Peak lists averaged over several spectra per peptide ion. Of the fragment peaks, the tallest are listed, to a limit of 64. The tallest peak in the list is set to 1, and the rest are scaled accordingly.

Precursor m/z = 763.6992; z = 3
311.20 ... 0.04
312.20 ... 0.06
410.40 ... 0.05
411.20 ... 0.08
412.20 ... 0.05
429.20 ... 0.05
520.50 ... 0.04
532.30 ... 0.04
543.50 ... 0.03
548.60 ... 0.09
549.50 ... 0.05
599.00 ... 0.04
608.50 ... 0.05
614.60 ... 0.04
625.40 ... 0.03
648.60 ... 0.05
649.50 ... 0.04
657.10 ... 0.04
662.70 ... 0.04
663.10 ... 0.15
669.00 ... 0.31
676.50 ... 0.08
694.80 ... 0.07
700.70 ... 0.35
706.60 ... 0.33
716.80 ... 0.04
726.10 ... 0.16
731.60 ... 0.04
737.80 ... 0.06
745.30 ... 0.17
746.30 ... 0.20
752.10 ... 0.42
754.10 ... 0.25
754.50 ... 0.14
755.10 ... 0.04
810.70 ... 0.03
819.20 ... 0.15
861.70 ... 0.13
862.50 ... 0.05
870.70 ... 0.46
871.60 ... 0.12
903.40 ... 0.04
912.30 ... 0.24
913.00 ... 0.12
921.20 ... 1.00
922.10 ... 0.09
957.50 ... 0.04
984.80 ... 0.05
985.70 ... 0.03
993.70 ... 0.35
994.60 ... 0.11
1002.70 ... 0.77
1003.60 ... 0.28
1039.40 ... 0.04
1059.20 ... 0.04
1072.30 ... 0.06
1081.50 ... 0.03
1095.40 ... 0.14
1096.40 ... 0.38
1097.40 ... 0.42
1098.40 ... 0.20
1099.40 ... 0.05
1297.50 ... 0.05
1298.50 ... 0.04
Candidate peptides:
#1 GDIYTCSVVHEALHNHHTQK	99%
Mods: none; Explained intensity: 47%; Cleavages seen: 10 of 19; Protein's organism: Rattus norvegicus; Order taken from the database: G1-D2, S7-V8, H10-E11, A12-L13, H14-H17, T18-K20
Fragment ions: 532.30: b5-H2O, 543.50: y9++, 669.00: y17+++, 676.50: y11++, 694.80: b13++, 706.60: y18+++, 726.10: y12++, 746.30: y6-H2O, 754.50: b14-H2O++, 819.20: y14++, 861.70: y15-H2O++, 870.70: y15++, 921.20: y16++, 957.50: b17++, 993.70: y17-H2O++, 1002.70: y17++, 1059.20: y18++

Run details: Sample source (organism): Rattus norvegicus. The spectra were recorded with CID fragmentation. MS2 resolution: low (0.5 m/z tolerance).